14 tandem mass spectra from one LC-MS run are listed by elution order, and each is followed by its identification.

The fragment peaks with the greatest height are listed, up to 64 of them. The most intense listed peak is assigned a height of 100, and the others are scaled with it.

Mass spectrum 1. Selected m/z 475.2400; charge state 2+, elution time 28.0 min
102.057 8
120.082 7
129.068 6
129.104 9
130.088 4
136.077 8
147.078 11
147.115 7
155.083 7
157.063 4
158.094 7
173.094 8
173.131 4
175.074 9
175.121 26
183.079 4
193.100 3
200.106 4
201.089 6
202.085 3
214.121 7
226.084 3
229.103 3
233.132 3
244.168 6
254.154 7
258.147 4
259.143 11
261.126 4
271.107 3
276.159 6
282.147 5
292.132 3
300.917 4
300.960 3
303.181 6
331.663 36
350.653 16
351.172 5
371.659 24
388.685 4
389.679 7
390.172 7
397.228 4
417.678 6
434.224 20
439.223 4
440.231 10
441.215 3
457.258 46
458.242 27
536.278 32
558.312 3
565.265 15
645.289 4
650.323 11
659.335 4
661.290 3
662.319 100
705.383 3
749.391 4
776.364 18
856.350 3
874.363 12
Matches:
- EAVNPYEK, probability 0.99
Mods: none | Calculated mass: 948.4553 Da | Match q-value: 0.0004 | Order not shown by the fragments: E1-A2
Interpreted peaks: 536.278: y4, 650.323: y5, 129.104: y1-H2O, 136.077: Imm-Y, 173.094: a2, 102.057: a1, 147.115: y1, 276.159: y2, 201.089: b2, 282.147: b3-H2O, 749.391: y6, 183.079: b2-H2O, 258.147: y2-H2O, 439.223: y3, 130.088: y1-NH3

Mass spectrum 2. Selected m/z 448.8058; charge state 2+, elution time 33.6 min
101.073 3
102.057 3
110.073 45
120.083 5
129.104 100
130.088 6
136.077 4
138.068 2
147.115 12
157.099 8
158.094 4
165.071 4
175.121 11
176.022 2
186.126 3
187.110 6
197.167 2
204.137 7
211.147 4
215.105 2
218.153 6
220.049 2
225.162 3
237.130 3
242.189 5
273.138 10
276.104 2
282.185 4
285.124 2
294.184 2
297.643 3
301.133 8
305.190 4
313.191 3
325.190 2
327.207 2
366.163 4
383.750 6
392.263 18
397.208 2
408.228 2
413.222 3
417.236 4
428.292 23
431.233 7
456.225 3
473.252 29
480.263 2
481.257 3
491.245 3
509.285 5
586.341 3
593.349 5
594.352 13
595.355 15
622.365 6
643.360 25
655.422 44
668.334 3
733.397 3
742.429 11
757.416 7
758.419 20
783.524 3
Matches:
- LKGGIPLAK, probability 0.99
Mods: none | Calculated mass: 895.5855 Da | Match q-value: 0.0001 | Order not shown by the fragments: G3-I5, P6-L7
Interpreted peaks: 129.104: y1-H2O, 655.422: y7, 428.292: y4, 392.263: y8 2+, 147.115: y1, 383.750: y8-NH3 2+, 218.153: y2, 130.088: y1-NH3, 242.189: b2, 282.185: b3-NH3, 225.162: b2-NH3, 783.524: y8, 325.190: int(GGIP)

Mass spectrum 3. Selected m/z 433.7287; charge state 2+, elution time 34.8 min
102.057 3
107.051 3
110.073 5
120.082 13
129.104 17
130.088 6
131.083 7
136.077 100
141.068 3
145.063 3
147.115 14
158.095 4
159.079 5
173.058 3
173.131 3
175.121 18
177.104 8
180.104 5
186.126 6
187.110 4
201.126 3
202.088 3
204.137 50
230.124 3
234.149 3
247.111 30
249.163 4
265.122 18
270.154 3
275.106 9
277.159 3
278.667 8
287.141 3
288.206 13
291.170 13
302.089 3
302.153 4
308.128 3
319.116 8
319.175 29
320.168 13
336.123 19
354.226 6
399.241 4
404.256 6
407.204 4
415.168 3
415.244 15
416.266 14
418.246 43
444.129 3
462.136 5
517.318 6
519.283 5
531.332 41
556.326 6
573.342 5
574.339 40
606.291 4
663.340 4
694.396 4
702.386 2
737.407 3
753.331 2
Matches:
- DGYLVGSR, probability 0.98
Mods: none | Calculated mass: 865.4294 Da | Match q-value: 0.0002 | Order not shown by the fragments: D1-G2, G6-S7
Interpreted peaks: 136.077: Imm-Y, 418.246: y4, 531.332: y5, 319.175: y3, 336.123: b3, 175.121: y1, 694.396: y6, 158.095: y1-NH3, 302.153: y3-NH3, 173.058: b2, 308.128: a3, 145.063: a2

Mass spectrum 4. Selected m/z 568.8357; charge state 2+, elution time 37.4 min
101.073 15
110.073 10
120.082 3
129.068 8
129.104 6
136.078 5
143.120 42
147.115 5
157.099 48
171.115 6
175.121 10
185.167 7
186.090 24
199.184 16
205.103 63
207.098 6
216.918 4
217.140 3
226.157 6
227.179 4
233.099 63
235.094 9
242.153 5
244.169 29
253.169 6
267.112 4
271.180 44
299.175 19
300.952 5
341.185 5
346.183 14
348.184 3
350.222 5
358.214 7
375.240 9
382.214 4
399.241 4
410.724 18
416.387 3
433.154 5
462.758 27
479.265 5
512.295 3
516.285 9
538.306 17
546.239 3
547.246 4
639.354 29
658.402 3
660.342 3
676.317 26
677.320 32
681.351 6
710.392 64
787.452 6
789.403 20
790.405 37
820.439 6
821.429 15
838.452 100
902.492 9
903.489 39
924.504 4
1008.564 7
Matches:
- LVHEIVMAPK, probability 0.90
Mods: none | Calculated mass: 1135.6424 Da | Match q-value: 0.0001 | Order not shown by the fragments: I5-A8
Interpreted peaks: 244.169: y2, 462.758: y8 2+, 110.073: Imm-H, 185.167: a2, 226.157: y2-H2O, 129.104: y1-H2O, 787.452: y7, 350.222: b3, 479.265: b4, 147.115: y1, 924.504: y8, 512.295: y9 2+, 658.402: y6
Looks chimeric with: GAGIQATYTVR [z=2] - 129.068: b2, 175.121: y1, 186.090: b3, 299.175: b4, 375.240: y3, 538.306: y4, 639.354: y5, 710.392: y6, 838.452: y7, 1008.564: y9

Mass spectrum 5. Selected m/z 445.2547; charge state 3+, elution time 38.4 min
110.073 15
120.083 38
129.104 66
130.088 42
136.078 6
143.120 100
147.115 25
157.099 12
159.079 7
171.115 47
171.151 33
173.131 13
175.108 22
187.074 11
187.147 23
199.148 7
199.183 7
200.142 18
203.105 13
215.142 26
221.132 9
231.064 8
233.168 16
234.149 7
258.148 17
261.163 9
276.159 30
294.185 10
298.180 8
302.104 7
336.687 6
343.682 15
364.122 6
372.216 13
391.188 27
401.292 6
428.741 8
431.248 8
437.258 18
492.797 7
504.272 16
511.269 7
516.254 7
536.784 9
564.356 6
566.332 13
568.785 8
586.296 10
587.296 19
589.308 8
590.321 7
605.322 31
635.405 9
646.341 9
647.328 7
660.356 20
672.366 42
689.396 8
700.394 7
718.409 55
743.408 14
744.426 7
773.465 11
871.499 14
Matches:
- TTFLAKPGEIEK, probability 0.99
Mods: none | Calculated mass: 1332.7289 Da | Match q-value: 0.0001 | Order not shown by the fragments: A5-K6, P7-I10
Interpreted peaks: 129.104: y1-H2O, 130.088: y1-NH3, 672.366: y6, 120.083: Imm-F, 276.159: y2, 147.115: y1, 175.108: a2, 258.148: y2-H2O, 871.499: y8, 566.332: y10 2+, 372.216: y3-NH3, 203.105: b2, 492.797: y9 2+, 336.687: y6 2+

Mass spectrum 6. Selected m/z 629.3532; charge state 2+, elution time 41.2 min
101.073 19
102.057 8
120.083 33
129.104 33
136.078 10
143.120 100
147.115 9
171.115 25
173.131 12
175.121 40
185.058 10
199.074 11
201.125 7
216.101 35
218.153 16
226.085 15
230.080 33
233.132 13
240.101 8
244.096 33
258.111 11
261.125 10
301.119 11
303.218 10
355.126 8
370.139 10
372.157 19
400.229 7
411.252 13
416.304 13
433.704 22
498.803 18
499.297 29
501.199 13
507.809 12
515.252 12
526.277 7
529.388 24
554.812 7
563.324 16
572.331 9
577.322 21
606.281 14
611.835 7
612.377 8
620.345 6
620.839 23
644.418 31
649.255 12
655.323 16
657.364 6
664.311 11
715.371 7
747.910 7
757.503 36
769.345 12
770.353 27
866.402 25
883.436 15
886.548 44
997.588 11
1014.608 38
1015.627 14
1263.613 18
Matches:
- NEQELDILKR, probability 0.99
Mods: none | Calculated mass: 1256.6725 Da | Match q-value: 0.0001 | Order not shown by the fragments: none
Interpreted peaks: 886.548: y7, 175.121: y1, 1014.608: y8, 757.503: y6, 216.101: a2, 244.096: b2, 644.418: y5, 499.297: y8-NH3 2+, 529.388: y4, 620.839: p-NH3 2+, 372.157: b3, 101.073: Imm-Q, 498.803: y8-H2O 2+, 563.324: y9-H2O 2+, 226.085: b2-H2O, 416.304: y3, 501.199: b4, 507.809: y8 2+, 997.588: y8-NH3, 258.111: int(EQ), 303.218: y2, 572.331: y9 2+, 355.126: b3-NH3, 102.057: Imm-E, 240.101: int(EQ-H2O), 620.345: p-H2O 2+

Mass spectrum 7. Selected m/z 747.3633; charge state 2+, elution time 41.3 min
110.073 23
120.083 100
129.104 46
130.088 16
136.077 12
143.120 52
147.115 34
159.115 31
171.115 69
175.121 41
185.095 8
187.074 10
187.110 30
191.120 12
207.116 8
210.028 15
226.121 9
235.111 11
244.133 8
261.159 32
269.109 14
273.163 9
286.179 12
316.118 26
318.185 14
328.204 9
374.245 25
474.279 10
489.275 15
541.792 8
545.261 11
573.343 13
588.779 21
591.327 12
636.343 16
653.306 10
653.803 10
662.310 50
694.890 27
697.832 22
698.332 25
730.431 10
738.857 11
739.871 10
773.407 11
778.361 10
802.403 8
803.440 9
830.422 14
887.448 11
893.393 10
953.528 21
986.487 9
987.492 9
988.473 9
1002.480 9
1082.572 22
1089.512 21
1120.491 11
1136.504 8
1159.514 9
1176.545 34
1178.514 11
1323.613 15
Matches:
- VAFSSDNHFDLNK, probability 0.99
Mods: none | Calculated mass: 1492.6947 Da | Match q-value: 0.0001 | Order not shown by the fragments: none
Interpreted peaks: 120.083: Imm-F, 171.115: b2, 143.120: a2, 662.310: y11 2+, 129.104: y1-H2O, 1176.545: y10, 147.115: y1, 261.159: y2, 698.332: y12 2+ iso1, 374.245: y3, 110.073: Imm-H, 697.832: y12 2+, 588.779: y10 2+, 1089.512: y9, 636.343: y5, 130.088: y1-NH3, 489.275: y4, 1323.613: y11, 318.185: b3, 738.857: p-NH3 2+, 773.407: y6, 887.448: y7, 1120.491: b10, 235.111: int(FS), 545.261: y9 2+, 653.803: y11-NH3 2+, 653.306: y11-H2O 2+, 1002.480: y8, 1159.514: y10-NH3, 244.133: y2-NH3, 207.116: int(FS-CO)

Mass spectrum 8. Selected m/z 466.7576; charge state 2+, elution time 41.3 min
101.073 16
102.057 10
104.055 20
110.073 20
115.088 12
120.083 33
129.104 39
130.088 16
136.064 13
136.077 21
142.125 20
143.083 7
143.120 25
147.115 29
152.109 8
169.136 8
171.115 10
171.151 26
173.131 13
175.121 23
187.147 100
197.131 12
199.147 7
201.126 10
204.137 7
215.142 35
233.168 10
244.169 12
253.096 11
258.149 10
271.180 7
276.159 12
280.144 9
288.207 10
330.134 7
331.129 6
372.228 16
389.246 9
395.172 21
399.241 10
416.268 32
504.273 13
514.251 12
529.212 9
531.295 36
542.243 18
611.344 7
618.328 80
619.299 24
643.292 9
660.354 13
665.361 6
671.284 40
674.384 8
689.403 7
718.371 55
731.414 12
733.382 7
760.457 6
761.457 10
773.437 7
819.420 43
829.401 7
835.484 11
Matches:
- LTVDDLEK, probability 0.99
Mods: none | Calculated mass: 931.4862 Da | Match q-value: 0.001 | Order not shown by the fragments: none
Interpreted peaks: 187.147: a2, 718.371: y6, 819.420: y7, 129.104: y1-H2O, 215.142: b2, 147.115: y1, 619.299: y5, 130.088: y1-NH3, 504.273: y4, 276.159: y2, 197.131: b2-H2O, 102.057: Imm-E, 258.149: y2-H2O, 389.246: y3, 330.134: int(VDD)

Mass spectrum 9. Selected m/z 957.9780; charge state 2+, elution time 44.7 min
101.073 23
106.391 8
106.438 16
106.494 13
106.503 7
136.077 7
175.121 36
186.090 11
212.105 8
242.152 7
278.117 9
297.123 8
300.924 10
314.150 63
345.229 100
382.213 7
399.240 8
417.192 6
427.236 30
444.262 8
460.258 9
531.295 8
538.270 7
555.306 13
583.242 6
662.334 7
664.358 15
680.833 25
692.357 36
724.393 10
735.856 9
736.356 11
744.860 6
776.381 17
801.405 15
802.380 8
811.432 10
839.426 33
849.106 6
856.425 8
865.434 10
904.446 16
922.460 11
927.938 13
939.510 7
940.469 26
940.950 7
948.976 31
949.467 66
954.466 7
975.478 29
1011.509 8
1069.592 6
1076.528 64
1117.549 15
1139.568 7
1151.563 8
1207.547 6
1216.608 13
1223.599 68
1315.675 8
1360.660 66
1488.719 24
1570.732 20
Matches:
- ANQLQHFTAQNMADGLR, probability 0.99
Mods: none | Calculated mass: 1913.9166 Da | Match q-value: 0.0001 | Order not shown by the fragments: G15-L16
Interpreted peaks: 345.229: y3, 1223.599: y11, 1360.660: y12, 949.467: p-NH3 2+, 1076.528: y10, 314.150: b3, 692.357: b6, 175.121: y1, 839.426: b7, 948.976: p-H2O 2+, 427.236: b4, 975.478: y9, 940.469: b8, 680.833: y12 2+, 1488.719: y13, 101.073: Imm-Q, 1570.732: b14, 776.381: y7, 904.446: y8, 801.405: y14 2+, 664.358: a6, 922.460: y16 2+, 186.090: b2, 736.356: y13-NH3 2+, 865.434: y15 2+, 811.432: a7, 735.856: y13-H2O 2+, 460.258: y4, 856.425: y15-H2O 2+, 1011.509: b9, 399.240: a4, 531.295: y5, 297.123: b3-NH3, 1139.568: b10, 662.334: y6, 538.270: b5-NH3, 242.152: int(QL), 744.860: y13 2+

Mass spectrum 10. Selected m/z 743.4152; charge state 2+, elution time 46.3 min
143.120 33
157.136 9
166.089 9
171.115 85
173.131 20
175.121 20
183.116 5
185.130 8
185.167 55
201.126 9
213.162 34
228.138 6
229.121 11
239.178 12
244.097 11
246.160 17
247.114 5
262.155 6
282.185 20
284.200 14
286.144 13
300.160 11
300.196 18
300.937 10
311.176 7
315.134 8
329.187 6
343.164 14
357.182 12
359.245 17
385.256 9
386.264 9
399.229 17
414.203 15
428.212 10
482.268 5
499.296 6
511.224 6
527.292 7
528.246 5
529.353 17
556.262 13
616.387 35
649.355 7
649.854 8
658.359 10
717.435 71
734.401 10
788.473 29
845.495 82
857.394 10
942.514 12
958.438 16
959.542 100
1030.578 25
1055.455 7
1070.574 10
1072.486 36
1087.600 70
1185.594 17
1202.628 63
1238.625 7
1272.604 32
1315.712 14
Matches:
- VALDGANGATSGLLAR, probability 0.99
Mods: none | Calculated mass: 1484.7947 Da | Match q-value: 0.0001 | Order not shown by the fragments: V1-A2, G12-L13
Interpreted peaks: 959.542: y10, 171.115: b2, 845.495: y9, 717.435: y7, 1087.600: y12, 1202.628: y13, 616.387: y6, 143.120: a2, 788.473: y8, 1030.578: y11, 175.121: y1, 1185.594: y13-NH3, 359.245: y3, 529.353: y5, 246.160: y2, 399.229: b4, 1315.712: y14, 284.200: b3, 286.144: int(LDG), 357.182: int(ALDG), 942.514: y10-NH3, 244.097: int(DGA), 300.160: int(ALD), 229.121: int(LD), 1070.574: y12-NH3, 658.359: y14 2+, 201.126: int(LD-CO), 157.136: int(AL-CO), 185.130: int(AL), 649.854: y14-H2O 2+ iso1, 527.292: b6, 649.355: y14-H2O 2+, 499.296: a6
Looks chimeric with: IVSINTDSVYMSR [z=2] - 213.162: b2, 262.155: y2, 300.196: b3, 556.262: y4, 857.394: y7, 958.438: y8, 1072.486: y9, 1272.604: y11

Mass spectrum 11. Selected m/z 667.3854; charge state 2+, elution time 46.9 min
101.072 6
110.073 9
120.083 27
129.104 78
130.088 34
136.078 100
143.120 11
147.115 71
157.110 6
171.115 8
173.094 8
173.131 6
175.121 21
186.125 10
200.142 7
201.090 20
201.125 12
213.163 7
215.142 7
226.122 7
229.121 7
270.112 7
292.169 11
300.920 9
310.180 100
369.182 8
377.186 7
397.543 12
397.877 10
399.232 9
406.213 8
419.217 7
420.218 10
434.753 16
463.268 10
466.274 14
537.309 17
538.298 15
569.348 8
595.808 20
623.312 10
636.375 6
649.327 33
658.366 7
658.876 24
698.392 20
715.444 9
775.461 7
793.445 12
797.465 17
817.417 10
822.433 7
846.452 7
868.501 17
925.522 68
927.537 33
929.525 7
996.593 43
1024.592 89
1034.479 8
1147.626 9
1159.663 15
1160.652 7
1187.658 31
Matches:
- RGIIEEVAGVYK, probability 0.99
Mods: none | Calculated mass: 1332.7402 Da | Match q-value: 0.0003 | Order not shown by the fragments: R1-E5
Interpreted peaks: 136.078: Imm-Y, 310.180: y2, 1024.592: b10, 129.104: y1-H2O, 147.115: y1, 925.522: b9, 996.593: a10, 130.088: y1-NH3, 1187.658: b11, 658.876: p-NH3 2+, 698.392: b6, 797.465: b7, 537.309: y5, 868.501: b8, 434.753: b8 2+, 1159.663: a11, 466.274: y4, 201.125: int(EV-CO), 292.169: y2-H2O, 143.120: int(GI-CO), 463.268: b9 2+, 399.232: b7 2+, 171.115: int(GI), 569.348: b5, 229.121: int(EV), 636.375: y6

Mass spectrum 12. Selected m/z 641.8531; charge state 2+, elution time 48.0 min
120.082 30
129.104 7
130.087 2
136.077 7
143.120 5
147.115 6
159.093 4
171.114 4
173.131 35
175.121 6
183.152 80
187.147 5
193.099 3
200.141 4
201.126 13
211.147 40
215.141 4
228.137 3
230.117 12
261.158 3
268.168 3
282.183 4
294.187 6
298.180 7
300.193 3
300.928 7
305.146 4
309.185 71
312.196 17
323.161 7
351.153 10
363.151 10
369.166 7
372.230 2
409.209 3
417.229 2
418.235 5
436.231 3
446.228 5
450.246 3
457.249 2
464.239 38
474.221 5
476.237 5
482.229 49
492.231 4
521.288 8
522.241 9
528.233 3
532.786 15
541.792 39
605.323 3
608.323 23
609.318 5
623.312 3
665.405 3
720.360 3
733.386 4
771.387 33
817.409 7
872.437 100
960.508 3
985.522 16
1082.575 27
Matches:
- SLPITYSAQFR, probability 0.99
Mods: none | Calculated mass: 1281.6717 Da | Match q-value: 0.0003 | Order not shown by the fragments: S1-L2, Q9-F10
Interpreted peaks: 872.437: y7, 183.152: int(LP-CO), 211.147: int(LP), 541.792: y9 2+, 173.131: a2, 771.387: y6, 120.082: Imm-F, 1082.575: y9, 608.323: y5, 312.196: int(PIT), 985.522: y8, 532.786: y9-H2O 2+, 201.126: b2, 521.288: y4, 136.077: Imm-Y, 298.180: b3, 294.187: int(PIT-H2O), 175.121: y1, 187.147: int(IT-CO), 215.141: int(IT), 450.246: y3

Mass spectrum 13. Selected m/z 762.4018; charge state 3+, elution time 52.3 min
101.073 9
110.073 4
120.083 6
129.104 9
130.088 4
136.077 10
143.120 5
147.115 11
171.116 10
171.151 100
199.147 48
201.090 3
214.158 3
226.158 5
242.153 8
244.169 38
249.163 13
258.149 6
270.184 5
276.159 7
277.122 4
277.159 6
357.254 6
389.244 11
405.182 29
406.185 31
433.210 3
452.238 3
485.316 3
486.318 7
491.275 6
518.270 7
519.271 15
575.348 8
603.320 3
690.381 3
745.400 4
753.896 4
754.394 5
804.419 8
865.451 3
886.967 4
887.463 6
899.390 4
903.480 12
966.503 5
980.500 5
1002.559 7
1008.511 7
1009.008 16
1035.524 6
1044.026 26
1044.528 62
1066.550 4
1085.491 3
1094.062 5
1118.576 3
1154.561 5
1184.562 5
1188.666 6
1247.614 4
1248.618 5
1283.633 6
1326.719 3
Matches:
- VVAGGEWFNHSVVVNDSVLEK, probability 0.99
Mods: none | Calculated mass: 2284.1488 Da | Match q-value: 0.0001 | Order not shown by the fragments: G4-E6, W7-H10, S17-V18
Interpreted peaks: 171.151: a2, 1044.528: y19 2+ iso1, 199.147: b2, 1044.026: y19 2+, 1009.008: y18 2+ iso1, 389.244: y3, 147.115: y1, 171.116: int(VA), 129.104: y1-H2O, 804.419: y7, 575.348: y5, 1008.511: y18 2+, 1002.559: y9, 276.159: y2, 120.083: Imm-F, 887.463: y15 2+ iso1, 258.149: y2-H2O, 1188.666: y11, 1283.633: b12, 270.184: b3, 1184.562: b11, 143.120: int(VA-CO), 110.073: Imm-H, 886.967: y15 2+, 130.088: y1-NH3, 690.381: y6

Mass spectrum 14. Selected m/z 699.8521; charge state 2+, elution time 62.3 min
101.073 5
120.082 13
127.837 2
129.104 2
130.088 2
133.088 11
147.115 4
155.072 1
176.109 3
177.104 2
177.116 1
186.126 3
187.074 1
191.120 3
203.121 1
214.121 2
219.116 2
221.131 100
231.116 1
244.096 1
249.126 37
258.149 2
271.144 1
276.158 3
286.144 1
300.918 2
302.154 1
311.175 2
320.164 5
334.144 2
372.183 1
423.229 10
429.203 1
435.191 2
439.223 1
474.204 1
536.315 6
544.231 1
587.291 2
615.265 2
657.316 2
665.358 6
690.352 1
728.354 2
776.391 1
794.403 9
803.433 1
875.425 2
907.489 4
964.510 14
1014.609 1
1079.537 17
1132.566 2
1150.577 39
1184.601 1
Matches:
- TFADGLEELFEK, probability 0.99
Mods: none | Calculated mass: 1397.6715 Da | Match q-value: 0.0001 | Order not shown by the fragments: T1-F2
Interpreted peaks: 221.131: a2, 1150.577: y10, 249.126: b2, 1079.537: y9, 964.510: y8, 120.082: Imm-F, 423.229: y3, 794.403: y6, 665.358: y5, 536.315: y4, 320.164: b3, 147.115: y1, 907.489: y7, 276.158: y2, 191.120: int(FA-CO), 258.149: y2-H2O, 129.104: y1-H2O, 1132.566: y10-H2O, 334.144: int(FAD), 435.191: b4, 219.116: int(FA), 587.291: b6-H2O, 130.088: y1-NH3, 474.204: b5-H2O, 776.391: y6-H2O, 302.154: b3-H2O, 372.183: int(LEE), 244.096: int(ADG), 231.116: b2-H2O, 429.203: int(GLEE), 187.074: int(AD), 286.144: int(DGL)

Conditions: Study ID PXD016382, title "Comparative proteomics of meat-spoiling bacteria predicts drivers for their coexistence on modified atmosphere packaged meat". The sample: material: bacterial cells; medium: meat simulation medium; time: exponential growth phase. The peptides come from proteins digested with trypsin. The mass spectrometer used was Q Exactive HF-X, with HCD as the fragmentation method.